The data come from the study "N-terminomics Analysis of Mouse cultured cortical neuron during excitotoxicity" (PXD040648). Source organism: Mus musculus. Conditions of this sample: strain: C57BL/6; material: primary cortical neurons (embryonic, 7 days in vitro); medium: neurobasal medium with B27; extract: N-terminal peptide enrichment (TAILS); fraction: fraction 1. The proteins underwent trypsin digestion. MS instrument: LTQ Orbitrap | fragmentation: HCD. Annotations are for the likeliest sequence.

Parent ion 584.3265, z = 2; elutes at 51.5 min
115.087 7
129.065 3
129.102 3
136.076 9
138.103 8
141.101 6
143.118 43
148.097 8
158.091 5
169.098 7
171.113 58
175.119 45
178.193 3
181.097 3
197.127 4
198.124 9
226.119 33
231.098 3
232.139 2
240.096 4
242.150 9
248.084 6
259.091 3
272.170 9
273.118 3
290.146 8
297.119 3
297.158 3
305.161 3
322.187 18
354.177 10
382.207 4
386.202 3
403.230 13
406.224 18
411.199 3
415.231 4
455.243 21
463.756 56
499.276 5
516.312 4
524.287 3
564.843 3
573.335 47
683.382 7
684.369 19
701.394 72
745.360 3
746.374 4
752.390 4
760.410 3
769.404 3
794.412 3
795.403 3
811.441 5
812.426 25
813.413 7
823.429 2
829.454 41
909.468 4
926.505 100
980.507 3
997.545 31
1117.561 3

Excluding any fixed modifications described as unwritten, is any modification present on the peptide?
No, none to report.

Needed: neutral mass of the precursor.
1166.638 Da. Working: subtract the proton mass 1.00728 from the m/z, then multiply by 2.

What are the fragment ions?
{"175.119": "y1+ +R", "290.146": "y2+ +D", "403.230": "y3+ +L", "516.312": "y4+ +L", "573.335": "y5+ +G", "701.394": "y6+ +Q", "829.454": "y7+ +Q", "415.231": "y7++", "926.505": "y8+ +P", "463.756": "y8++", "997.545": "y9+ +A", "499.276": "y9++", "171.113": "b2+ +AV", "242.150": "b3+ +A", "158.091": "y1-NH3+", "273.118": "y2-NH3+", "386.202": "y3-NH3+", "683.382": "y6-H2O+", "684.369": "y6-NH3+", "811.441": "y7-H2O+", "812.426": "y7-NH3+", "406.224": "y7-H2O++", "455.243": "y8-NH3++", "980.507": "y9-NH3+", "143.118": "a2+", "141.101": "internal-AP-CO", "169.098": "internal-AP", "198.124": "internal-PQ-CO", "226.119": "internal-PQ", "297.158": "internal-APQ", "354.177": "internal-PQQ", "411.199": "internal-PQQG"}

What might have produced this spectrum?
AVAPQQGLLDR (prob. 0.99)